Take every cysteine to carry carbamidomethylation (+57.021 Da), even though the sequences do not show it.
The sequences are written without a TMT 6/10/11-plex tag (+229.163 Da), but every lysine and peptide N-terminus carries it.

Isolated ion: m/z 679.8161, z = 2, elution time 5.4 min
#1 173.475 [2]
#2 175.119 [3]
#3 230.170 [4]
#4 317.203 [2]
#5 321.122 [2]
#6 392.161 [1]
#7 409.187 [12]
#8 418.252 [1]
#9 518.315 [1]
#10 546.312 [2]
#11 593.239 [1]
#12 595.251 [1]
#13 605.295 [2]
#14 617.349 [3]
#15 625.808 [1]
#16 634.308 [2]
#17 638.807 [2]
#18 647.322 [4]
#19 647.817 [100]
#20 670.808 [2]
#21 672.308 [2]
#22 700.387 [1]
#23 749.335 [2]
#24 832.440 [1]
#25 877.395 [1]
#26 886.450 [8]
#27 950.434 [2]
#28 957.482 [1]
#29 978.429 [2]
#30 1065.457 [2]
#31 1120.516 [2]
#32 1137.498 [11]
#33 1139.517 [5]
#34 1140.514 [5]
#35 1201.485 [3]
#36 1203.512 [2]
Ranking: {"STQAM[Oxidation]ADAM[Dioxidation]R": "90%"}
Formula: C49[13C]4H92N15[15N]O21S2 | Theoretical neutral mass: 1357.6169 Da | Mass error: +0.6 ppm | Share of listed intensity explained: 75% | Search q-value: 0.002 | Species: Chlamydomonas reinhardtii | Measured neutral mass: 1357.618 Da | Residues whose order the peaks leave open: A6-D7, A8-M9
Assignments:
* 175.119 = y1
* 230.170 = whole tag
* 317.203 = b1
* 321.122 = y2-NH3
* 392.161 = y3-NH3
* 409.187 = y3
* 418.252 = b2
* 518.315 = a3
* 546.312 = b3
* 595.251 = y5
* 617.349 = b4
* 647.817 = parent-CH4SO 2+
* 670.808 = parent-H2O 2+
* 700.387 = b5-CH4SO
* 886.450 = b7-CH4SO
* 957.482 = b8-CH4SO
* 978.429 = y9-CH4SO
* 1120.516 = b9-CH4SO

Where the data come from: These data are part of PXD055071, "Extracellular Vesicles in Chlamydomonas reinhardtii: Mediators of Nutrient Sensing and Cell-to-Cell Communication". Taxonomy: Chlamydomonas reinhardtii. Experimental condition: material: extracellular vesicles from culture medium. Digestion of the proteins employed trypsin. MS instrument: Orbitrap Fusion | fragmentation: HCD.